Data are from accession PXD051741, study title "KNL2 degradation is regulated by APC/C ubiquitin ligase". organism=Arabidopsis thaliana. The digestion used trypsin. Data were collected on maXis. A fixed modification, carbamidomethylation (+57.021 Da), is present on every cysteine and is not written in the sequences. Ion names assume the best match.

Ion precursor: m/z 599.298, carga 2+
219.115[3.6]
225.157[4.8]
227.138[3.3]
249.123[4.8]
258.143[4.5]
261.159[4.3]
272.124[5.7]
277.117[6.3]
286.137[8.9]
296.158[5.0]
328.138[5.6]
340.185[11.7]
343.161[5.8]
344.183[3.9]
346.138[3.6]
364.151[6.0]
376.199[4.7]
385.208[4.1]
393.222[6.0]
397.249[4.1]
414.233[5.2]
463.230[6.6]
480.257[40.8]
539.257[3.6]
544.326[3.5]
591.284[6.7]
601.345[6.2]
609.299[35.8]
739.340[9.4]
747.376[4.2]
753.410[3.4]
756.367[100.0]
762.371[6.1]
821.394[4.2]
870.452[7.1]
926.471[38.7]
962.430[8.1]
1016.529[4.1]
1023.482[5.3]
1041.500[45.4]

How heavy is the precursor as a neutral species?
With 1.00728 as the proton mass, (m/z − 1.00728) × 2 = 1196.581 Da.

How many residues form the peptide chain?
It has 11 residues.

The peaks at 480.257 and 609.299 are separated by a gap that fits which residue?
Taking the difference yields 129.042, in agreement with glutamate (E), residue mass 129.043.

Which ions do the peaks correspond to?
219.115	internal FA
249.123	internal FE-CO
261.159	internal LF
272.124	b3
277.117	internal FE
286.137	internal DGL
346.138	internal FES-H2O
364.151	internal FES
376.199	y3-NH3
385.208	internal VDGL
393.222	y3
463.230	y4-NH3
480.257	y4
591.284	y5-H2O
609.299	y5
739.340	y6-NH3
756.367	y6
926.471	y8
1023.482	b10
1041.500	y9

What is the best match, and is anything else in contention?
{"GVDGLFESFAR": "99%"}

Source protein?
Exocyst complex component SEC10a (SEC10a, X5JA13), residues 138 to 148 (other genes whose proteins hold it: 6).

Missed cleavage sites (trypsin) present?
None.

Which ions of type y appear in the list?
y3, y4, y5, y6, y8 and y9.